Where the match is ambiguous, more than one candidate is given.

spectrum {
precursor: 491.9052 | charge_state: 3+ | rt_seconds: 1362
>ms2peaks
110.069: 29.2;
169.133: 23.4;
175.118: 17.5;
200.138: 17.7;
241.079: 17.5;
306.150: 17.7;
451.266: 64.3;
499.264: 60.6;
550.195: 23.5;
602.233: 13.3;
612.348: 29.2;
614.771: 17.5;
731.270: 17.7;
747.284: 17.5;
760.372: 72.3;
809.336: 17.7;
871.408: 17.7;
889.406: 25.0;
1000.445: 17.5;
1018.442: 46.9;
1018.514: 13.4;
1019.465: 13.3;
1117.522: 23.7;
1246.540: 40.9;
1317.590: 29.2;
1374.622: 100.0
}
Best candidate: VGAEVEEGHDYIR, probability 0.99
PTMs: none; Calculated mass: 1472.6896 Da; Error: +2.8 ppm; Intensity explained: 59%; Bond coverage: 8 of 12; From protein: 3-phosphoshikimate 1-carboxyvinyltransferase (aroA, P0A6D4); Location: 355-367; Organism: Escherichia coli; Residues whose order the peaks leave open: A3-E4, G8-D10, Y11-I12
Assigned peaks: 110.069: imm H, 175.118: y1, 200.138: a3, 451.266: y3, 760.372: y6, 871.408: y7-H2O, 889.406: y7, 1000.445: y8-H2O, 1018.442: y8, 1117.522: y9, 1317.590: y11, 1374.622: y12

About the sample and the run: A mycobacterial DNA-binding protein with a long lysine-rich intrinsically disordered region was analysed for post-translational modifications by limited trypsin proteolysis. The native mycobacterial protein was compared with a recombinant version expressed in E. coli, which lacked the lysine methylation. Peptides were produced with trypsin as the protease. Instrument | TripleTOF 5600.